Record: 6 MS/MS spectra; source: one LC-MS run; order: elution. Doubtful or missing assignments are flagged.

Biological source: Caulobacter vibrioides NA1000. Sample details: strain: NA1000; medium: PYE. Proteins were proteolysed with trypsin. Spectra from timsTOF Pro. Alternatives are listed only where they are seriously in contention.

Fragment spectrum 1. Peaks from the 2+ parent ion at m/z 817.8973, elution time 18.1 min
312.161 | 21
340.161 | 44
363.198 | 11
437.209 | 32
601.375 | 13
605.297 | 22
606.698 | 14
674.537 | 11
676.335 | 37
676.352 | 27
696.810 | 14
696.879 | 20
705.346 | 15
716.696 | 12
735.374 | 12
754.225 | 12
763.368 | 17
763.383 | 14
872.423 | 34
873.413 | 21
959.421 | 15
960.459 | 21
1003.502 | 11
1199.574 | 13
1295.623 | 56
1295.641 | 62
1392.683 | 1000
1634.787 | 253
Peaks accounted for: y9 = 872.423, y14 = 1295.641, y15 +P = 1392.683, b5 = 340.161, b6 +P = 437.209, b8 +PA = 605.297, b9 +A = 676.335, b10 +S = 763.368, a10 = 735.374, p = 1634.787, internal-APPP = 363.198
Proposed peptide: GGGAPPPAASPAAAANDSR
Est. probability: 0.90
Molecular formula: C67H107N23O25
Precursor error: -0.5 ppm
Matched intensity: 83%
Bonds covered: 6 of 18
Peptide ends: one end was not made by the enzyme

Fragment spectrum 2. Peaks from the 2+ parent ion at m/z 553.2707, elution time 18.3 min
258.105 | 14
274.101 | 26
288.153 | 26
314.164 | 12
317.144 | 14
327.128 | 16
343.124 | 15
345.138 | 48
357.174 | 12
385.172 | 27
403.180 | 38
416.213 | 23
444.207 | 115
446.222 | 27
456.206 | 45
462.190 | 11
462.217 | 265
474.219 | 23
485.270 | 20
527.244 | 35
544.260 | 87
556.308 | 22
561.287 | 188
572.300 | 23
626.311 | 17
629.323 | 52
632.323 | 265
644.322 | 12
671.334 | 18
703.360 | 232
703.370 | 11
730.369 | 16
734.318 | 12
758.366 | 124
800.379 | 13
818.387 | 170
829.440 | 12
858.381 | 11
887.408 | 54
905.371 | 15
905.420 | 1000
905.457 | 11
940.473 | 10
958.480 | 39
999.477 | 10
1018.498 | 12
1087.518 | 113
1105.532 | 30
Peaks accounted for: y4 = 462.217, y5 +V = 561.287, y6 +A = 632.323, y7 +A = 703.360, y8 +D = 818.387, y9 +S = 905.420, y10 +I = 1018.498, b3 +SIS = 288.153, b4 +D = 403.180, b5 +A = 474.219, b7 +AV = 644.322, b9 +KG = 829.440, b10 +E = 958.480, y4-H2O = 444.207, y8-H2O = 800.379, y9-H2O = 887.408, b4-H2O = 385.172, b5-H2O = 456.206, b6-H2O = 527.244, b7-H2O = 626.311, b10-H2O = 940.473, a5 = 446.222, p-H2O 2+ = 544.260, p = 1105.532, internal-DAA = 258.105, internal-SDA = 274.101, internal-SDAA = 345.138, internal-DAAV = 357.174
Proposed peptide: SISDAAVKGEE
Est. probability: 0.99
Molecular formula: C45H76N12O20
Precursor error: -2.7 ppm
Matched intensity: 84%
Bonds covered: 9 of 10
Peptide ends: one end was not made by the enzyme

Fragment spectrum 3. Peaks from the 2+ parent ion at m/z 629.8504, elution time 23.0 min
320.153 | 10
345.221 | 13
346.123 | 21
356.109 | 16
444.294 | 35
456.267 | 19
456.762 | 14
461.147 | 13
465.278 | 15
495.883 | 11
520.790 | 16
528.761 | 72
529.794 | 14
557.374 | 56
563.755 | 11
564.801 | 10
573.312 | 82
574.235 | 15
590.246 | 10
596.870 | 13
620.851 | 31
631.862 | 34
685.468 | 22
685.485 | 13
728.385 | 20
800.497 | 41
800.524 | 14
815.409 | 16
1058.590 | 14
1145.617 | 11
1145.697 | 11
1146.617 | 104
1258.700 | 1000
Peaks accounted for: y3 +VAR = 345.221, y4 +V = 444.294, y5 +L = 557.374, y6 +K = 685.468, y7 +D = 800.497, y8 2+ +E = 465.278, y9 +E = 1058.590, y9 2+ = 529.794, y10 +S = 1145.617, y10 2+ = 573.312, b5 = 574.235, b7 +KL = 815.409, y8-H2O 2+ = 456.267, y8-NH3 2+ = 456.762, y9-H2O 2+ = 520.790, y10-NH3 2+ = 564.801, p-H2O 2+ = 620.851, p = 1258.700, internal-SEE = 346.123, internal-SEED = 461.147
Proposed peptide: LSEEDKLVVAR
Est. probability: 0.99
Molecular formula: C54H95N15O19
Precursor error: -5.3 ppm
Matched intensity: 81%
Bonds covered: 8 of 10
Peptide ends: one end was not made by the enzyme

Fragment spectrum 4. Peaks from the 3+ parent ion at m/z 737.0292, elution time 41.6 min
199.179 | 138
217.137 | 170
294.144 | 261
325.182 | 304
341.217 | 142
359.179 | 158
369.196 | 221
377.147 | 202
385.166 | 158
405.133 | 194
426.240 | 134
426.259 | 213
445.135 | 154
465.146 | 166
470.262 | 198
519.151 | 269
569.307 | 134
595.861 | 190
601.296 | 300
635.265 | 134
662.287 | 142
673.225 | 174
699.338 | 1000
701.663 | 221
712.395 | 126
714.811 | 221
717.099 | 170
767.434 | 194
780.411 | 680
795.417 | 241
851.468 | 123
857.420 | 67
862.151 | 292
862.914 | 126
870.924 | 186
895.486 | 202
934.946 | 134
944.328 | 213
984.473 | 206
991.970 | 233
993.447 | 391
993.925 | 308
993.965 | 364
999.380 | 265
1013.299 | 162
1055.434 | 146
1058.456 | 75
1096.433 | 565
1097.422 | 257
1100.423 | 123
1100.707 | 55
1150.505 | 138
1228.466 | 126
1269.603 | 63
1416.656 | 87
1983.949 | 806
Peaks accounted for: y3 +GHR = 369.196, y5 +TV = 569.307, y7 +PN = 780.411, y17 2+ = 934.946, y19 2+ +GG = 991.970, y20 3+ +L = 699.338, b4 = 341.217, b5 +E = 470.262, b8 +PDL = 795.417, a2 = 199.179, a8 = 767.434
Proposed peptide: LLGGEPDLVMSDMAPNTVGHR
Est. probability: 0.65

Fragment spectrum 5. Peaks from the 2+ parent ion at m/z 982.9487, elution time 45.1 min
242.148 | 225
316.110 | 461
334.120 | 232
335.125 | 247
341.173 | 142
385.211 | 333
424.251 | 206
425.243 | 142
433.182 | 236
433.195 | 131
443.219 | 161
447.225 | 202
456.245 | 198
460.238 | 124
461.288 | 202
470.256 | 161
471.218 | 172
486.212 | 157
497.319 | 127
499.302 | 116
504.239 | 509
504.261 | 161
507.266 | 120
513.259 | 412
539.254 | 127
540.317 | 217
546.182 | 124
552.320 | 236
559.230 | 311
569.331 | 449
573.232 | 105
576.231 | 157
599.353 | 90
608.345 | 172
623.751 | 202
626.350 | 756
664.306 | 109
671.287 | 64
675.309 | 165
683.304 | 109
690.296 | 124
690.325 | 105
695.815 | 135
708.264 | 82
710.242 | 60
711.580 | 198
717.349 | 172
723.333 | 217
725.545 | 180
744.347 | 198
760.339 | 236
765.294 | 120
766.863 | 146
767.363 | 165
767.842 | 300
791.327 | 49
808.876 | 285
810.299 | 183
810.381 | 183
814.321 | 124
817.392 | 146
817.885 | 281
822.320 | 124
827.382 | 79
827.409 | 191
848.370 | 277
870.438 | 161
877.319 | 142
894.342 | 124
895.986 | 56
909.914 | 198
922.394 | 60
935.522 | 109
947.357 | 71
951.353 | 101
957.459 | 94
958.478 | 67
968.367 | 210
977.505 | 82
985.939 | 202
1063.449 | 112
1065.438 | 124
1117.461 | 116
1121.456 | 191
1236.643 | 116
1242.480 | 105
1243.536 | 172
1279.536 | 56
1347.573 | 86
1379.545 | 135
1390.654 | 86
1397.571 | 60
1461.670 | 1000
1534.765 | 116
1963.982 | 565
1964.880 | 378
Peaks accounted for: y3 +DAE = 334.120, y4 +V = 433.195, y5 +A = 504.239, y12 = 1242.480, b3 +ALG = 242.148, b5 +LD = 470.256, b6 +V = 569.331, b7 +G = 626.350, b9 +PM[Oxidation] = 870.438, b10 +S = 957.459, b14 = 1390.654, b15 +A = 1461.670, y3-H2O = 316.110, y5-H2O = 486.212, y7-H2O = 671.287, y14-NH3 = 1379.545, b7-H2O = 608.345, p = 1964.880, internal-GLDV = 385.211
Proposed peptide: ALGLDVGPM[Oxidation]SGFDNAAVDAE
Est. probability: 0.99
Molecular formula: C83H129N21O32S
Precursor error: -0.2 ppm
Matched intensity: 31%
Bonds covered: 11 of 19
Peptide ends: one end was not made by the enzyme

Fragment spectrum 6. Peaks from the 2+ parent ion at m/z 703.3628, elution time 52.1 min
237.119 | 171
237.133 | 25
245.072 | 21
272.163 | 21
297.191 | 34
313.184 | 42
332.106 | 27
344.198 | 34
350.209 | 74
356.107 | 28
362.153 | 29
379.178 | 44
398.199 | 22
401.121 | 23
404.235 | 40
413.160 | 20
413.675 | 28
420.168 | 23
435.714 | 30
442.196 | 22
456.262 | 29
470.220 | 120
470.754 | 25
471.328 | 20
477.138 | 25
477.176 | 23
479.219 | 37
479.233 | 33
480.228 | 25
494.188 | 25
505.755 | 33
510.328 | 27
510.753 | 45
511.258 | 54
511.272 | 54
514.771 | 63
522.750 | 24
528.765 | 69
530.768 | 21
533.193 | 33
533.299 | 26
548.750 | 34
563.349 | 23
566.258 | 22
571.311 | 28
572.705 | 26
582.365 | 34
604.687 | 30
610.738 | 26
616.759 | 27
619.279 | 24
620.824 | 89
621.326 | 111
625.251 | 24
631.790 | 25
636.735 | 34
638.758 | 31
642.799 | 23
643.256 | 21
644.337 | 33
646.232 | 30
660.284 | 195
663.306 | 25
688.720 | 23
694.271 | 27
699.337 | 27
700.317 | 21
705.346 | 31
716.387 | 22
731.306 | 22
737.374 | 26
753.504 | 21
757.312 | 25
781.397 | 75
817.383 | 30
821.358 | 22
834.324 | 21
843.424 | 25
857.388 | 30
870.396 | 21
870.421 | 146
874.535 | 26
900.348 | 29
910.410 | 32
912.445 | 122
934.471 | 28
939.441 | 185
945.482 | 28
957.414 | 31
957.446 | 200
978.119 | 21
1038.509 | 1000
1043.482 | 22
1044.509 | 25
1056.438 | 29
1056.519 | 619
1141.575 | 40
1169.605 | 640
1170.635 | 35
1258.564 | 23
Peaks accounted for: y2 +AF = 237.119, y3 +L = 350.209, b6 = 660.284, b7 2+ +P = 379.178, b8 +L = 870.421, b8 2+ = 435.714, b9 +S = 957.446, b9 2+ = 479.233, b10 +V = 1056.519, b10 2+ = 528.765, b11 +L = 1169.605, b12 2+ +A = 620.824, b6-NH3 = 643.256, b9-H2O = 939.441, b9-H2O 2+ = 470.220, b10-H2O = 1038.509, internal-PLSVL = 510.328, b12 2+ M+1 = 621.326
Proposed peptide: KASDEEPLSVLAF
Est. probability: 0.99
Molecular formula: C63H100N14O22
Precursor error: -1.9 ppm
Matched intensity: 61%
Bonds covered: 7 of 12
Peptide ends: one end was not made by the enzyme